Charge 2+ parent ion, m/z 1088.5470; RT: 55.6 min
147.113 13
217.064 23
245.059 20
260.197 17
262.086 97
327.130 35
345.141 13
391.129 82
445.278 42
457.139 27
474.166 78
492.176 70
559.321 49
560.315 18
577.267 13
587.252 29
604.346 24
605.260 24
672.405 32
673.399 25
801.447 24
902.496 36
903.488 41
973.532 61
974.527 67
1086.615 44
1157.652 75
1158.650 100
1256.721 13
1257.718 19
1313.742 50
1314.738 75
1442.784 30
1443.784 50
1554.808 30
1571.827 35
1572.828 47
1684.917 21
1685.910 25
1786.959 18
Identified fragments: y1 +K = 147.113, y2 +L = 260.197, y4 +NA = 445.278, y5 +N = 559.321, y6 +I = 672.405, y7 +E = 801.447, y8 +T = 902.496, y9 +A = 973.532, y10 +L = 1086.615, y11 +A = 1157.652, y12 +V = 1256.721, y13 +G = 1313.742, y14 +E = 1442.784, y15 +Q[Deamidated] = 1571.827, y16 +L = 1684.917, b2 +M[Oxidation]N = 262.086, b3 +E = 391.129, b4 +T = 492.176, b5 +L = 605.260, y15-NH3 = 1554.808, b2-NH3 = 245.059, b3-CH4SO = 327.130, b4-H2O = 474.166, b5-H2O = 587.252, a5 = 577.267, int NET = 345.141, y9 isotope = 974.527, y11 isotope = 1158.650, y12 isotope = 1257.718, y13 isotope = 1314.738, y14 isotope = 1443.784, y15 isotope = 1572.828, y16 isotope = 1685.910
Suggested sequence: M[Oxidation]NETLQ[Deamidated]EGVALATEINNALK
Reliability: highly likely
Elemental formula: C91H154N24O35S
Precursor mass error: +3.0 ppm
From protein: Triosephosphate isomerase (tpiA, A0A2M8TS90)

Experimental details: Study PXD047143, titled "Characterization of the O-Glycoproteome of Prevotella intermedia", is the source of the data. The biological source of the sample is Prevotella intermedia ATCC 25611 = DSM 20706. Recorded for this sample: strain: ATCC 25611. Cleaved with trypsin. Fragmentation was carried out by HCD, with Orbitrap Fusion Lumos as the instrument.